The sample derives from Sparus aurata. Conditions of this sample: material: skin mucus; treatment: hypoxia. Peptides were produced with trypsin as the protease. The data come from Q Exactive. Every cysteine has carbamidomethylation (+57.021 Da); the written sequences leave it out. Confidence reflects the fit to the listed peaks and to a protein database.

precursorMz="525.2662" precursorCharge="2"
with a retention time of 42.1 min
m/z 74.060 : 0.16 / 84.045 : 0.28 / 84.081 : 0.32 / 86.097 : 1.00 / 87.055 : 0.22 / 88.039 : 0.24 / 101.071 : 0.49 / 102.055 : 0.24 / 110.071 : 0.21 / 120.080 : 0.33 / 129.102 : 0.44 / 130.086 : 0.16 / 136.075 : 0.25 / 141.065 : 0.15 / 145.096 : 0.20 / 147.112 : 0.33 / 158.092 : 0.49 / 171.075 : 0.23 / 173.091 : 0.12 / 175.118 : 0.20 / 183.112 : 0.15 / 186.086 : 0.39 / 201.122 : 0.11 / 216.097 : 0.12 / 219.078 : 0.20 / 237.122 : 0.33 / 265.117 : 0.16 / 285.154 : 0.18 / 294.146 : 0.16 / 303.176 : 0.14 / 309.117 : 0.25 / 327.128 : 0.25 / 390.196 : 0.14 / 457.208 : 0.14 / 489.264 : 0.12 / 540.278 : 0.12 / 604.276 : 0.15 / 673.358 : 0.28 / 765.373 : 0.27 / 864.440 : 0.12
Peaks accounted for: 147.112 (y1 +K) | 390.196 (y3 +NE) | 489.264 (y4 +V) | 765.373 (y6 +FE) | 864.440 (y7 +V) | 186.086 (b2 +NA) | 285.154 (b3 +V) | 129.102 (y1-H2O) | 130.086 (y1-NH3) | 87.055 (a1) | 158.092 (a2) | 84.045 (imm(E-H2O)) | 84.081 (imm(K-NH3)) | 102.055 (imm(E)) | 120.080 (imm(F))
Best hit: NAVFEVNEK, probability 99%
Formula: C46H72N12O16
Mass error: -1.0 ppm
Explained intensity: 41%
Protein: Diaphanous related formin 1 (DIAPH1, A0A671UCZ0)
Position in protein: 774-782
Neutral mass: 1048.518 Da